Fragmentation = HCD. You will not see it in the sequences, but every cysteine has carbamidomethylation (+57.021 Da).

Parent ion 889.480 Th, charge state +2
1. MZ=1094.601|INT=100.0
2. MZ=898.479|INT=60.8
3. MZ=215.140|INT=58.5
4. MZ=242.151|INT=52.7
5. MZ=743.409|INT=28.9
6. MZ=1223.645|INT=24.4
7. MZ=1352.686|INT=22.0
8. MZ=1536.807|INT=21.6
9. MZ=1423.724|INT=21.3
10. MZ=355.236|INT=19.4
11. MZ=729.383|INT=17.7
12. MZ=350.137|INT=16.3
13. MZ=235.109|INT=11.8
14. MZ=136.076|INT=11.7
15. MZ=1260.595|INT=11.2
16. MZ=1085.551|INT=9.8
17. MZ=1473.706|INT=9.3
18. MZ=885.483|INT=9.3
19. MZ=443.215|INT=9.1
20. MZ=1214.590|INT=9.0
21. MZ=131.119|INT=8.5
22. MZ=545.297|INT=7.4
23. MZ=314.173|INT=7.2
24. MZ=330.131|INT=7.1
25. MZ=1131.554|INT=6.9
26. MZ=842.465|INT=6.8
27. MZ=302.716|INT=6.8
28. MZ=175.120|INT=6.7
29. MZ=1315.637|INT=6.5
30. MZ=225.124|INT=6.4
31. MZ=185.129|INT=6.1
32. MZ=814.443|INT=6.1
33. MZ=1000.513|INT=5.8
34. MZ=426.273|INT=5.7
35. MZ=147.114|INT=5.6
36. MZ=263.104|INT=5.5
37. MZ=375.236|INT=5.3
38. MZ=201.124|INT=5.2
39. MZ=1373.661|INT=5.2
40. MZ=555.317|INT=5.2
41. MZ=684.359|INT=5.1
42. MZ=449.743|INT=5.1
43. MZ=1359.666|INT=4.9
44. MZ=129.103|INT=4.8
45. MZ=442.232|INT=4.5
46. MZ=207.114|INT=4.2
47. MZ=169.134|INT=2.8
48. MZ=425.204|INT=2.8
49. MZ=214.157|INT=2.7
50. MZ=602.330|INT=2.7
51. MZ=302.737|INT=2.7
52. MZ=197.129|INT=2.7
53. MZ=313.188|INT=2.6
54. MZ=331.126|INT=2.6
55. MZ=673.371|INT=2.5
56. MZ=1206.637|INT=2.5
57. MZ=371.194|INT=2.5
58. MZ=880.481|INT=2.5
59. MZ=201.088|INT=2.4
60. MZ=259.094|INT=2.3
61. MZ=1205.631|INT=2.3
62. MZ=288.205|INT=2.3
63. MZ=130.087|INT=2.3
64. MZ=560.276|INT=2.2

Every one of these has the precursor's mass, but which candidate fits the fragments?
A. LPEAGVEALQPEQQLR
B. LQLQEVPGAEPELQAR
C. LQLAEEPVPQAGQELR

C (LQLAEEPVPQAGQELR).

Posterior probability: 99%
Peak identities: y10 = 1094.601, y8 = 898.479, b2 = 242.151, y11 = 1223.645, y12 = 1352.686, y14 = 1536.807, y13 = 1423.724, b3 = 355.236, int LAEE = 443.215, int LAE = 314.173, int AEE = 330.131, y1 = 175.120, b2-NH3 = 225.124, int LA = 185.129, b4 = 426.273, b5 = 555.317, b6 = 684.359, y8²⁺ = 449.743, int QLAE = 442.232, int PV-CO = 169.134, a2 = 214.157, y5 = 602.330, int PV = 197.129, int QLA = 313.188, y6 = 673.371, y11-H2O 13C = 1206.637, int QEL = 371.194, b8 = 880.481, int AE = 201.088, int EE = 259.094, y11-H2O = 1205.631, y2 = 288.205